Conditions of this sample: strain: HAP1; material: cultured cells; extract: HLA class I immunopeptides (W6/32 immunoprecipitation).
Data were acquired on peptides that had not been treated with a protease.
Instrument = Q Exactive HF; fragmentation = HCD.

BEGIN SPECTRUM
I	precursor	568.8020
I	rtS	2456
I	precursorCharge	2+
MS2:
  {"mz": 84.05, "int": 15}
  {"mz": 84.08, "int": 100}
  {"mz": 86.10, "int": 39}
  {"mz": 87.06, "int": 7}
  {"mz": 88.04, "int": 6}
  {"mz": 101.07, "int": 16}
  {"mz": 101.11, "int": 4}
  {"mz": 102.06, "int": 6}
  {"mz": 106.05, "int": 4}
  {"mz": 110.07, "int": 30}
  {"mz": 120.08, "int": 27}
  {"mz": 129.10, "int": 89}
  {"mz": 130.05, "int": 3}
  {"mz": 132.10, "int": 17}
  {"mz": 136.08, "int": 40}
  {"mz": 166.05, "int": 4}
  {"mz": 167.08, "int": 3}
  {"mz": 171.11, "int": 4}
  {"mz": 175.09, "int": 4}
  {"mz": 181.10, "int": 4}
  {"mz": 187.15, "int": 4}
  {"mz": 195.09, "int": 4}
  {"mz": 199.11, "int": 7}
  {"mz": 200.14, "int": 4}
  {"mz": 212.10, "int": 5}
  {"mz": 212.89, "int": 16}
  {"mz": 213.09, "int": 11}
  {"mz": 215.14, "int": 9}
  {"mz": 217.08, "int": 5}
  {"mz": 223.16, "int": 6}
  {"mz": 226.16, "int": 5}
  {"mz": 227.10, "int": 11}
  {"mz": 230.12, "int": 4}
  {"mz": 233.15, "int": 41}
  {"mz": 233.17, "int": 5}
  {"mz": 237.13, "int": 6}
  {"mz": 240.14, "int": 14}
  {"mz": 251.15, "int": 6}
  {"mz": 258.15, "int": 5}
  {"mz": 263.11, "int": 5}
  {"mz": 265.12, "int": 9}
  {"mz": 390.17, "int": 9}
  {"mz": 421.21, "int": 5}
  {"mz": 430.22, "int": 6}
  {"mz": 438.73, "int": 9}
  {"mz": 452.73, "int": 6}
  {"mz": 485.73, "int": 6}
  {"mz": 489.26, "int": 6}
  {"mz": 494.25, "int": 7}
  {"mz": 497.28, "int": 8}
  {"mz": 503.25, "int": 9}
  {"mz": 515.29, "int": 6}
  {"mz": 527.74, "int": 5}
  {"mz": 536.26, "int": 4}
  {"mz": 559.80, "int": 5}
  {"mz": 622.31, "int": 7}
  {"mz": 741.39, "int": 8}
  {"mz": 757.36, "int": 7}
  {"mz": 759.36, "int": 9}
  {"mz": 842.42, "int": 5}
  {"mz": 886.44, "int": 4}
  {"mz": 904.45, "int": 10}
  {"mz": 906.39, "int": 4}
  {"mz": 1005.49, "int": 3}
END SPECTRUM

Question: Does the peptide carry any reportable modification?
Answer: No modification to report.

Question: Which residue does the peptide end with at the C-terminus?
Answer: L/I, leucine or isoleucine.

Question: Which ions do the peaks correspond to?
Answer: 132.10 (y1 +L) | 233.15 (y2 +T) | 622.31 (y5 +PEY) | 258.15 (b2 +KE) | 515.29 (b4 +KE) | 741.39 (b6 +PE) | 904.45 (b7 +Y) | 452.73 (b7 2+) | 1005.49 (b8 +T) | 503.25 (b8 2+) | 215.14 (y2-H2O) | 240.14 (b2-H2O) | 497.28 (b4-H2O) | 886.44 (b7-H2O) | 494.25 (b8-H2O 2+) | 101.11 (a1) | 559.80 (prec-H2O 2+) | 390.17 (internal-PEY) | 84.05 (imm(E-H2O)) | 84.08 (imm(K-NH3)) | 86.10 (imm(L/I)) | 102.06 (imm(E)) | 136.08 (imm(Y))

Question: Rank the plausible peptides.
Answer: KEKEPEYTL - 99%

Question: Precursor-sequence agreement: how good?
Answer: With a calculated m/z of 568.7953, the error comes to +11.7 ppm.

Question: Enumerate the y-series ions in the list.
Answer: y1, y2 and y5.

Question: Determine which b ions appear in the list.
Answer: b2, b4, b6, b7 and b8.

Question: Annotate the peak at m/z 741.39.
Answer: m/z 741.39: b6, the first 6 residues (KEKEPE), charge 1+.